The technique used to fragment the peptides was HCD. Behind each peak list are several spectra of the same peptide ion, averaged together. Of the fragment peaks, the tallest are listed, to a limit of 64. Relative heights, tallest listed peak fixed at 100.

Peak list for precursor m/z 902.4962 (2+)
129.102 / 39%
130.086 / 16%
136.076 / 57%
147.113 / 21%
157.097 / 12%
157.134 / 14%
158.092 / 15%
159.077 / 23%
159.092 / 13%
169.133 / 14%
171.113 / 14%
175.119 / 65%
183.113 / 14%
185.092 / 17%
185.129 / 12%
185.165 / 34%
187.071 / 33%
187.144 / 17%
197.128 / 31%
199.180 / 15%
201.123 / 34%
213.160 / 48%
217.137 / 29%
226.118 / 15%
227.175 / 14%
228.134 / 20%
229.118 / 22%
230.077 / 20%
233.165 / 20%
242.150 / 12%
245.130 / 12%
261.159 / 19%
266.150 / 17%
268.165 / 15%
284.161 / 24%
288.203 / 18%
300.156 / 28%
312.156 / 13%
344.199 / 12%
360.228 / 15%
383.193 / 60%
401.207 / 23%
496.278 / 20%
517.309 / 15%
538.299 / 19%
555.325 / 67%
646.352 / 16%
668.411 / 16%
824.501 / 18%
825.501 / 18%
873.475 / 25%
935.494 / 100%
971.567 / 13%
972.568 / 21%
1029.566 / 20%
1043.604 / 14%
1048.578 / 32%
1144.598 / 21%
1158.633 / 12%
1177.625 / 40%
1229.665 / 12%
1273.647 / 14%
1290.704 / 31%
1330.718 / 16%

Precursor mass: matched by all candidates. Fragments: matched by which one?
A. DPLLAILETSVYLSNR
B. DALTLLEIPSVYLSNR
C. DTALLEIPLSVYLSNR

B; DALTLLEIPSVYLSNR. Ion types: b and y; matched: 1 for A, 8 for B and 4 for C.

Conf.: 0.99
Annotation:
* 136.076 = imm(Y)
* 158.092 = y1-NH3+
* 159.077 = a2+
* 175.119 = y1+
* 187.071 = b2+
* 266.150 = int PSV-H2O
* 284.161 = int PSV
* 300.156 = b3+
* 383.193 = b4-H2O+
* 401.207 = b4+
* 496.278 = b5-H2O+
* 935.494 = y8+
* 1048.578 = y9+
* 1177.625 = y10+
* 1290.704 = y11+